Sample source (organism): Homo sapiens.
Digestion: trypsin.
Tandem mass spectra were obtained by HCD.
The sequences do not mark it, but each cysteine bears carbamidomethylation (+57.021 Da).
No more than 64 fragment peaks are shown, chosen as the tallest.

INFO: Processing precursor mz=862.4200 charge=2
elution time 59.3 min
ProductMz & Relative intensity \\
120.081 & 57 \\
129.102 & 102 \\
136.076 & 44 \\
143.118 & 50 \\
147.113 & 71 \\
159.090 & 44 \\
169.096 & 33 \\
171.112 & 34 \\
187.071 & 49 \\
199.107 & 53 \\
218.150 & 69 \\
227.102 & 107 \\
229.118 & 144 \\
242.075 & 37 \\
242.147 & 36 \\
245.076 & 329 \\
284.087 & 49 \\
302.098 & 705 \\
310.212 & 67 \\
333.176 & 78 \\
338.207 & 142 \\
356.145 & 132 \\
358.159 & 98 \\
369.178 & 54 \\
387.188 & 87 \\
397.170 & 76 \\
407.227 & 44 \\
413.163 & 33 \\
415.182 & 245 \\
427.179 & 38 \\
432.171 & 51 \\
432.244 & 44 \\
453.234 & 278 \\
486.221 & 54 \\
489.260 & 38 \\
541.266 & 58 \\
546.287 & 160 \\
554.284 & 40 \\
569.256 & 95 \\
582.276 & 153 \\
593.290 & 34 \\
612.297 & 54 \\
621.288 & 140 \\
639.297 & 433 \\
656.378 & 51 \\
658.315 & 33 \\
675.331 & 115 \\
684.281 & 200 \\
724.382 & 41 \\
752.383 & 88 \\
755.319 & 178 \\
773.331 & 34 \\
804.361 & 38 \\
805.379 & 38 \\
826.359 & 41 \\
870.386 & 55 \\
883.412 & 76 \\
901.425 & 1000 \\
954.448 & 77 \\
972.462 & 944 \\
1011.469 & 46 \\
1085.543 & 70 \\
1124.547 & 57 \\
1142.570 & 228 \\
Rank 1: (pyro)-QLIDEGIAPEEGGVDAK [confident]
PTMs: cyclisation to pyroglutamate on the N-terminus
Precursor mass error: -3.3 ppm
Explained intensity: 82%
Bond coverage: 12 of 16
Protein match: Zinc finger C3HC-type protein 1 (ZC3HC1, Q86WB0)
Protein's organism: Homo sapiens
Measured neutral mass: 1722.825 Da
Order not fixed by the main ion series: Q1-I3, P9-E10
Marked peaks: 147.113 is y1; 218.150 is y2; 333.176 is y3; 432.244 is y4; 546.287 is y6; 675.331 is y7; 901.425 is y9; 972.462 is y10; 1085.543 is y11; 1142.570 is y12; 338.207 is b3; 453.234 is b4; 582.276 is b5; 639.297 is b6; 752.383 is b7; 129.102 is y1-H2O; 883.412 is y9-H2O; 954.448 is y10-H2O; 1124.547 is y12-H2O; 621.288 is b6-H2O; 310.212 is a3; 554.284 is a5; 724.382 is a7; 143.118 is int(GI-CO); 169.096 is int(AP); 171.112 is int(GI); 187.071 is int(EG); 199.107 is int(PE-CO); 227.102 is int(PE); 229.118 is int(ID); 242.147 is int(GIA); 245.076 is int(DE); 284.087 is int(DEG-H2O); 302.098 is int(DEG); 356.145 is int(PEE); 358.159 is int(IDE); 413.163 is int(PEEG); 415.182 is int(IDEG); 427.179 is int(APEE); 569.256 is int(PEEGGV)